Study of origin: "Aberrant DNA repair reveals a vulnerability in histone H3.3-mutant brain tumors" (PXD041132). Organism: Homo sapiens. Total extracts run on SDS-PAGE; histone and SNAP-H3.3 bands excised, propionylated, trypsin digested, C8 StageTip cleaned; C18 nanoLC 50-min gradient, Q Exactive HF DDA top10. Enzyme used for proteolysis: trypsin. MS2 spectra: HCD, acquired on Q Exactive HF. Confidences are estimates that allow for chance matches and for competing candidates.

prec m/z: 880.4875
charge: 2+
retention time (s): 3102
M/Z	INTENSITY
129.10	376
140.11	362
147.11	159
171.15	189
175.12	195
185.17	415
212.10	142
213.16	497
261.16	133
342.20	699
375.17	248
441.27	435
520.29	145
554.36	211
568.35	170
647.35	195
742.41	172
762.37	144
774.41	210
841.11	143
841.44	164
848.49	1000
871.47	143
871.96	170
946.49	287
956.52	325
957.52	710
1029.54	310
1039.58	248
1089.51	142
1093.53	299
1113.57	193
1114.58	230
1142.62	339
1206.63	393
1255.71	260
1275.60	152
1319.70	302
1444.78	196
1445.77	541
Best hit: IVEVLLM(+15.99)K(+56.03)DRETNK
P(correct): 0.90
Also possible: none found
Modifications: oxidation on M7 and propionylation on K8 | Monoisotopic mass: 1758.9550 Da | Error: +3.1 ppm | Matched intensity: 59% | Bonds covered: 10 of 13 | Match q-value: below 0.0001 | Measured neutral mass: 1758.960 Da
Marked peaks: 129.10 -> y1-18 | 147.11 -> y1 | 185.17 -> a2 | 213.16 -> b2 | 261.16 -> y2 | 342.20 -> b3 | 441.27 -> b4 | 554.36 -> b5 | 647.35 -> y5 | 742.41 -> y12-64^2 | 762.37 -> y6 | 774.41 -> y12^2 | 848.49 -> parent-64^2 | 946.49 -> y7 | 1029.54 -> y8-64 | 1093.53 -> y8 | 1142.62 -> y9-64 | 1206.63 -> y9 | 1255.71 -> y10-64 | 1319.70 -> y10